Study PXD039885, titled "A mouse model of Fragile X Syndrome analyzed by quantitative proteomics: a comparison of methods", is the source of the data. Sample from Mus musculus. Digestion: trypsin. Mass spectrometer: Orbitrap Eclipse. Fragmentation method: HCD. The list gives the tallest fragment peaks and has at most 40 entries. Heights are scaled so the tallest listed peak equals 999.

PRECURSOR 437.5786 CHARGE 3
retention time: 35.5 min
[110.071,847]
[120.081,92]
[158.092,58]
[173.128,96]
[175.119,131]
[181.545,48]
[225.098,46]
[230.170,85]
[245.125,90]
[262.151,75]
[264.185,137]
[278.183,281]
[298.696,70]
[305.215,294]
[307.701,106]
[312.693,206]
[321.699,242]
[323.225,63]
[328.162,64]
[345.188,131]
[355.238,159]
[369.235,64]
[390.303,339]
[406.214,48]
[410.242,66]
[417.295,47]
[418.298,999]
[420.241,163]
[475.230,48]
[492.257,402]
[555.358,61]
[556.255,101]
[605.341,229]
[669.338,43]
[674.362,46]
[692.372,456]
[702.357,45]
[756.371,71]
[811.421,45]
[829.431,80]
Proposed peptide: [+304.2071]-LHSLFM[+15.9949]SR [0.98]
Modifications: a TMTpro tag on the N-terminus and oxidation on M6
Chemical formula: C52[13C]7H96N14[15N]2O15S
Precursor mass error: +0.2 ppm
Backbone bonds with an ion: 6 of 7
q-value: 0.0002
Protein match: SEC23-interacting protein (Sec23ip, Q6NZC7)
Location: 558-565
Measured neutral mass: 1309.714 Da
Order taken from the database: F5-M6
Assignments: [(110.07, "H immonium"), (120.08, "F immonium"), (158.09, "y1-NH3"), (175.12, "y1"), (225.10, "internal-HS"), (245.13, "y2-NH3"), (262.15, "y2"), (278.18, "b2²⁺"), (305.22, "whole tag"), (312.69, "b3-H2O²⁺"), (321.70, "b3²⁺"), (345.19, "y3-CH4SO"), (369.24, "b4-H2O²⁺"), (390.30, "a1"), (418.30, "b1"), (492.26, "y4-CH4SO"), (555.36, "b2"), (556.26, "y4"), (605.34, "y5-CH4SO"), (669.34, "y5"), (692.37, "y6-CH4SO"), (756.37, "y6"), (829.43, "y7-CH4SO")]